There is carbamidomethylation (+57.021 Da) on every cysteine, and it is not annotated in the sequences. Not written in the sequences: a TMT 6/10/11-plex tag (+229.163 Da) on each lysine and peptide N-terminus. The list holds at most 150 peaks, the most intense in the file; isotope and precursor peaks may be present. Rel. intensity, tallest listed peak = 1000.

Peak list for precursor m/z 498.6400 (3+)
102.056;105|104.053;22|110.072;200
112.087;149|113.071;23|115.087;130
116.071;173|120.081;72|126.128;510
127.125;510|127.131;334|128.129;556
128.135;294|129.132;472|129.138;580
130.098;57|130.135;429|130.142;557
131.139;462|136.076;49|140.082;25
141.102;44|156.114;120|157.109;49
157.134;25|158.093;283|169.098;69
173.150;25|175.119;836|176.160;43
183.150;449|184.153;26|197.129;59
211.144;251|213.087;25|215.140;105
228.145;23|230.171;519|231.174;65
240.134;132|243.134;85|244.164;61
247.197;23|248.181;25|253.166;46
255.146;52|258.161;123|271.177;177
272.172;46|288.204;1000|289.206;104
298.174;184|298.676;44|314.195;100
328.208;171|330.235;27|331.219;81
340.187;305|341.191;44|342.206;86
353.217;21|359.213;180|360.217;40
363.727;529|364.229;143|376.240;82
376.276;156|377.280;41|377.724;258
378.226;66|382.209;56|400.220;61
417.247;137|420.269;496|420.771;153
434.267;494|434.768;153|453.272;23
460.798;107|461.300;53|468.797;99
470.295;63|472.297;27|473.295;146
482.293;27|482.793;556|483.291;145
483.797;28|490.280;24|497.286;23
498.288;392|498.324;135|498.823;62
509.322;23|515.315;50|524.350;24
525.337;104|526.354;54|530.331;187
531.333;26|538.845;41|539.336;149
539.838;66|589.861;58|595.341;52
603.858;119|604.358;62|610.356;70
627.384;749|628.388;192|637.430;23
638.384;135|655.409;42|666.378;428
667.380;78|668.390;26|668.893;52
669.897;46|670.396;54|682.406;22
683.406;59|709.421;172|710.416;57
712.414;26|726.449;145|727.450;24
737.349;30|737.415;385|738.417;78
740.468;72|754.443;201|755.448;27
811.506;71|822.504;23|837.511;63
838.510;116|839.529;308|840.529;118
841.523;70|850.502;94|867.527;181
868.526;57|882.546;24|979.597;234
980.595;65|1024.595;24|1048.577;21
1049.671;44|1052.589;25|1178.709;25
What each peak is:
288.204  y2
175.119  y1
627.384  y5
129.138  tag reporter
130.142  tag reporter
128.129  tag reporter
482.793  b7++
230.171  intact tag
127.125  tag reporter
126.128  tag reporter
434.267  b6++
129.132  tag reporter
131.139  tag reporter
183.150  int(IP-CO)
130.135  tag reporter
666.378  b4-NH3
737.415  b5-NH3
127.131  tag reporter
839.529  a6
340.187  int(PIE)
128.135  tag reporter
158.093  y1-NH3
377.724  b5++
211.144  int(IP)
979.597  y9
754.443  b5
628.388  y5 M+1
530.331  y4
298.174  b3-NH3++
867.527  b6
359.213  b1
271.177  y2-NH3
434.768  b6++ M+1
112.087  immonium R-NH3
539.336  b8++
726.449  a5
483.291  b7++ M+1
417.247  y3
240.134  int(PAA)
258.161  b2++
603.858  b9++
840.529  a6 M+1
102.056  immonium E
215.140  int(IE-CO)
289.206  y2 M+1
314.195  y5++
850.502  b6-NH3
342.206  b4++
243.134  int(IE)
331.219  a1
667.380  b4-NH3 M+1
738.417  b5-NH3 M+1
740.468  y6
811.506  y7
610.356  y5-NH3
169.098  int(PA)
539.838  b8++ M+1
378.226  b5++ M+1
980.595  y9 M+1
231.174  intact tag M+1
604.358  b9++ M+1
400.220  y3-NH3
683.406  b4
868.526  b6 M+1
595.341  b3-NH3
515.315  b2
157.109  y1-H2O
298.676  b3-NH3++ M+1
141.102  int(PA-CO)
341.191  int(PIE) M+1
655.409  a4
360.217  b1 M+1
483.797  b7++ M+2
755.448  b5 M+1
531.333  y4 M+1
184.153  int(IP-CO) M+1
882.546  y8
727.450  a5 M+1
453.272  int(IPIE)
353.217  int(PAAI)
Best candidate: ERPAAIPIEIR (confident)
Elemental formula: C64[13C]4H117N18[15N]O18 | Theoretical neutral mass: 1492.8929 Da | Protein's organism: Mus musculus | Stretches of unproven order: none

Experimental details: This sample is of Mus musculus origin. The sample: material: skeletal muscle. The proteins underwent trypsin digestion. Data acquired on Q Exactive HF.